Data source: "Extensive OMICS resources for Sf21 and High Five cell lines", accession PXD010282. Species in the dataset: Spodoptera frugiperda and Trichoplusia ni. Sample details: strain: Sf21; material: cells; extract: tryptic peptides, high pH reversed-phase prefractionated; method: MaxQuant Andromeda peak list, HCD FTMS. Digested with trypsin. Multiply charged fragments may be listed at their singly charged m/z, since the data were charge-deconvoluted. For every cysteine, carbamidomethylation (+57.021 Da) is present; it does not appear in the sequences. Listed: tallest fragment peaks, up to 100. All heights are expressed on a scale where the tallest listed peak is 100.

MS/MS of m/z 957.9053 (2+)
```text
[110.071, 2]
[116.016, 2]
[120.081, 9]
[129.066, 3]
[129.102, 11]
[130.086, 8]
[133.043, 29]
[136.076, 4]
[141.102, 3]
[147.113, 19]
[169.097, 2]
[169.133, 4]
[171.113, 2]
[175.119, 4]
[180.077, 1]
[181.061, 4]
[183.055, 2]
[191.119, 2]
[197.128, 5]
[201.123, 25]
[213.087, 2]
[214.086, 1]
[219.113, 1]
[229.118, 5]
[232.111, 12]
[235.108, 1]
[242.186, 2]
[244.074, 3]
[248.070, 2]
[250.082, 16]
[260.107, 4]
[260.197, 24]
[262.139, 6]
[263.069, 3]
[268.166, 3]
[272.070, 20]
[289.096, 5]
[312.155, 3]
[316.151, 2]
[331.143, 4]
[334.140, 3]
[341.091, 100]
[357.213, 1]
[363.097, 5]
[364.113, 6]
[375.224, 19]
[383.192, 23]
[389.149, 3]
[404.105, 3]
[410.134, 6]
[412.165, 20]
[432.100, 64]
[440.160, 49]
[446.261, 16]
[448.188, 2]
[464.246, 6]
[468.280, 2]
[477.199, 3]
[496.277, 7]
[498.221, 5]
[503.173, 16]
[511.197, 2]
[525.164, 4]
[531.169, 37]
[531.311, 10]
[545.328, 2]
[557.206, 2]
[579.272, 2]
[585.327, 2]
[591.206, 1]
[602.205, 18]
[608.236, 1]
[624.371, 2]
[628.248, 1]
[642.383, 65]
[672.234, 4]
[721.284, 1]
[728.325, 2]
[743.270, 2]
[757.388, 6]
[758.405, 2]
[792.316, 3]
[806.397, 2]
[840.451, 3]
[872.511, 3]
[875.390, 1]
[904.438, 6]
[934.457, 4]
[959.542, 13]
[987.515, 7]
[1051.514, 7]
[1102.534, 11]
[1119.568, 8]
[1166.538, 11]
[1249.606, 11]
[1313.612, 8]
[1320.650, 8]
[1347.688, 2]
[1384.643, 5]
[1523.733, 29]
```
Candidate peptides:
- (-17.03)-QCCVAFDFM(+15.99)DPVADLK (99%)
PTMs: cyclisation to pyroglutamate on the N-terminus and oxidation on M9
Chemical formula: C83H123N19O27S3
Error: -2.0 ppm
Explained intensity: 53%
Order not fixed by the main ion series: Q1-C2, M9-D10
Peak labels: 147.113 is y1, 260.197 is y2, 375.224 is y3, 446.261 is y4, 545.328 is y5, 642.383 is y6, 904.438 is y8, 1051.514 is y9, 1166.538 is y10, 1313.612 is y11, 1384.643 is y12, 272.070 is b2, 432.100 is b3, 531.169 is b4, 602.205 is b5, 129.102 is y1-H2O, 130.086 is y1-NH3, 242.186 is y2-H2O, 357.213 is y3-H2O, 624.371 is y6-H2O, 840.451 is y8-CH4SO, 987.515 is y9-CH4SO, 1102.534 is y10-CH4SO, 1249.606 is y11-CH4SO, 1320.650 is y12-CH4SO, 244.074 is a2, 404.105 is a3, 503.173 is a4, 268.166 is PVA internal, 312.155 is DPV internal, 331.143 is CVA internal, 334.140 is AFD internal, 383.192 is DPVA internal, 496.277 is PVADL internal, 525.164 is DFM(+15.99)D internal, 557.206 is FDFM(+15.99) internal, 120.081 is imm. F, 133.043 is imm. C(cam)